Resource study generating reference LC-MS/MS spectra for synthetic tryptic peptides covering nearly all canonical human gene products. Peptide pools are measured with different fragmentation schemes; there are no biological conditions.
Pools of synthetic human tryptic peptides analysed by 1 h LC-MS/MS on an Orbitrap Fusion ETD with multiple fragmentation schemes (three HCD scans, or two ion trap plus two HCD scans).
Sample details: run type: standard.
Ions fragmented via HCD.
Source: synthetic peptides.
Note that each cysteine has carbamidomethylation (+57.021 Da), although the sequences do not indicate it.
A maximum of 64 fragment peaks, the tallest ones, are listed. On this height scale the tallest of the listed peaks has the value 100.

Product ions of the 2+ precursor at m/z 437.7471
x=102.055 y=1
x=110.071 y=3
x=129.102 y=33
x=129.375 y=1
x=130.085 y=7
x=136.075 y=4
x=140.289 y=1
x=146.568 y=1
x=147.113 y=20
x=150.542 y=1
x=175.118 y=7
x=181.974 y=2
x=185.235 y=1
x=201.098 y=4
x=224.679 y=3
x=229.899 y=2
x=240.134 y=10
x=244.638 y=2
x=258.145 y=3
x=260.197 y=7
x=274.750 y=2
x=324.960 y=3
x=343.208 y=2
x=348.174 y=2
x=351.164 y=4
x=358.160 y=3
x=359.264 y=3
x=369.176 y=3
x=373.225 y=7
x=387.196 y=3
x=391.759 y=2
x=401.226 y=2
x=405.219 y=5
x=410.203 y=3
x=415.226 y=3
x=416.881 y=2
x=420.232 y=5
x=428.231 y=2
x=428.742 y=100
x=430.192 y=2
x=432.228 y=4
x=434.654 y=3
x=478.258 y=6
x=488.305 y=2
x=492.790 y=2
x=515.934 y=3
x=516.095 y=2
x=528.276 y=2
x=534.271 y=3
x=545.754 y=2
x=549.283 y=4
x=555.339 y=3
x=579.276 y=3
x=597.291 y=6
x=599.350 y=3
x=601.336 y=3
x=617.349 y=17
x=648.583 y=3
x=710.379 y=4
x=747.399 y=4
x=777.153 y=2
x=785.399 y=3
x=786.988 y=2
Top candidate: EKEEVIK
Assignment confidence: confident, 99%
Other possibilities: none
Modifications: none
Theoretical neutral mass: 873.4807 Da
Explained intensity: 63%
Backbone bonds with an ion: 6 of 6
Observed mass: 873.480 Da
Marked peaks: 102.06 [a1+]; 129.10 [y1-H2O+]; 130.09 [y1-NH3+]; 147.11 [y1+]; 240.13 [b2-H2O+]; 258.15 [b2+]; 260.20 [y2+]; 358.16 [internal EEV]; 359.26 [y3+]; 369.18 [b3-H2O+]; 373.23 [y6++]; 428.74 [prec-H2O++]; 488.31 [y4+]; 597.29 [b5-H2O+]; 617.35 [y5+]; 710.38 [b6-H2O+]